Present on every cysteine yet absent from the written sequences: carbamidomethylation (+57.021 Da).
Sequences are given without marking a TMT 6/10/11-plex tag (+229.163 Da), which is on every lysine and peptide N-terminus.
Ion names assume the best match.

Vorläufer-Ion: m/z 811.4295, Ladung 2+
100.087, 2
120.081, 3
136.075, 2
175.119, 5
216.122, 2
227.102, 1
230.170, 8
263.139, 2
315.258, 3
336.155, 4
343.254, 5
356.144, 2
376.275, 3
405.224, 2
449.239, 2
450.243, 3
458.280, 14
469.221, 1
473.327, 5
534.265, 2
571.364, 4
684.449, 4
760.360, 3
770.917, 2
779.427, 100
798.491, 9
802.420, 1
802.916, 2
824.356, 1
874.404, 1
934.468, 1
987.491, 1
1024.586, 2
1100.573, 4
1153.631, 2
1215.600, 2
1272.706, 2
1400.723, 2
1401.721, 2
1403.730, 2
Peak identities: y1 = 175.119, y3 = 469.221, y6 = 824.356, b1 = 343.254, b2 = 458.280, b3 = 571.364, b4 = 684.449, b5 = 798.491, b7 = 1024.586, b8 = 1153.631, y3-CH4SO = 405.224, y4-CH4SO = 534.265, y6-CH4SO = 760.360, y7-CH4SO = 874.404, y8-CH4SO = 987.491, y9-CH4SO = 1100.573, y10-CH4SO = 1215.600, a1 = 315.258, precursor-CH4SO²⁺ = 779.427, precursor-H2O²⁺ = 802.420, precursor-NH3²⁺ = 802.916, PEE internal = 356.144, Imm-F = 120.081, intact tag = 230.170
Candidate: LDILNPEEFM(+15.99)R, probability 0.99
Monoisotopic mass: 1620.8384 Da
Cleavages seen: 8 of 10
Measured neutral mass: 1620.844 Da
Order not fixed by the main ion series: P6-E7, F9-M10

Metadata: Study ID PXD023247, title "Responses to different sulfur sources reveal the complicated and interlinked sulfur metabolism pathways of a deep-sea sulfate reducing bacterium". The sample was sourced from Oceanidesulfovibrio marinus. Sample conditions: run type: fraction series; strain: CS1; material: cells. Proteolysis was carried out with trypsin. The fragmentation method was HCD, and the measurements were made on Q Exactive Plus.